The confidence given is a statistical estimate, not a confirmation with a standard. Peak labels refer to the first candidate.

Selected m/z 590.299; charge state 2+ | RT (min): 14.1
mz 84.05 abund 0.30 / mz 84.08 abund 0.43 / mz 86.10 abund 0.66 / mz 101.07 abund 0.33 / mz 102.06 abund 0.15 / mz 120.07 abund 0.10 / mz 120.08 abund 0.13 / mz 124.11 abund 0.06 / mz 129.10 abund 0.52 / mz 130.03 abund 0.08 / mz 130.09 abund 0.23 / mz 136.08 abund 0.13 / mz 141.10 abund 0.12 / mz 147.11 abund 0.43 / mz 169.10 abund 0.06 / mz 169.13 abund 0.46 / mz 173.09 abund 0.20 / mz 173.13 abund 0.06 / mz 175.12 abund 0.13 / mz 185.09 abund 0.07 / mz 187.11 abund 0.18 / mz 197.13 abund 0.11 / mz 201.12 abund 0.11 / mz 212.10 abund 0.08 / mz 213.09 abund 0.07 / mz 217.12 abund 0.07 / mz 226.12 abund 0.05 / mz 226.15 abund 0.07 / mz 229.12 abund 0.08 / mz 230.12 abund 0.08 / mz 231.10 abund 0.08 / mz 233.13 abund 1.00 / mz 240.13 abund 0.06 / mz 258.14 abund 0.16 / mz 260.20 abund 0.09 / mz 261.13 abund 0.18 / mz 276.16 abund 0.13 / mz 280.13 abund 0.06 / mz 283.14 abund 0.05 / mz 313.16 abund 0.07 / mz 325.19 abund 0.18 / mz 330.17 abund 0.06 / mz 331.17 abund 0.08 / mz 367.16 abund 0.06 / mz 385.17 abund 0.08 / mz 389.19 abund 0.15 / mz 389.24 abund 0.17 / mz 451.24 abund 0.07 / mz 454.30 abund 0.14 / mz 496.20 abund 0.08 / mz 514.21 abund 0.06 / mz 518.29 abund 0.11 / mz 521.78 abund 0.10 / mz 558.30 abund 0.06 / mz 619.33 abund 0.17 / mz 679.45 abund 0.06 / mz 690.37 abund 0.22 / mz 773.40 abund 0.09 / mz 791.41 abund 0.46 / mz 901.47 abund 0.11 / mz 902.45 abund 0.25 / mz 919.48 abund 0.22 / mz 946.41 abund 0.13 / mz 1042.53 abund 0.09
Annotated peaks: 147.11 y1 +K, 276.16 y2 +E, 389.24 y3 +L, 518.29 y4 +E, 619.33 y5 +T, 690.37 y6 +A, 791.41 y7 +T, 919.48 y8 +Q, 261.13 b2 +M[Oxidation]L, 389.19 b3 +Q, 129.10 y1-H2O, 130.09 y1-NH3, 258.14 y2-H2O, 773.40 y7-H2O, 901.47 y8-H2O, 902.45 y8-NH3, 451.24 y8-H2O++, 197.13 b2-CH4SO, 325.19 b3-CH4SO, 233.13 a2, 558.30 precursor-CH4SO++, 173.09 int TA, 212.10 int QT-H2O, 213.09 int TE-H2O, 230.12 int QT, 231.10 int TE, 84.05 E-H2O immonium, 84.08 K-NH3 immonium, 86.10 L/I immonium, 101.07 Q immonium, 102.06 E immonium
Proposed peptide: M[Oxidation]LQTATELEK
P(correct): 99%
Modified residues: oxidation on M1; Backbone bonds with an ion: 8 of 9; Precursor neutral mass: 1178.583 Da; Order taken from the database: M1-L2

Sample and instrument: Recorded for this sample: organism: Anoplocephala perfoliata; material: excretory-secretory products (culture supernatant of adult worms); medium: supplemented DMEM; time: 5 h in vitro maintenance. The digesting enzyme was trypsin. The spectra were recorded on Q Exactive HF.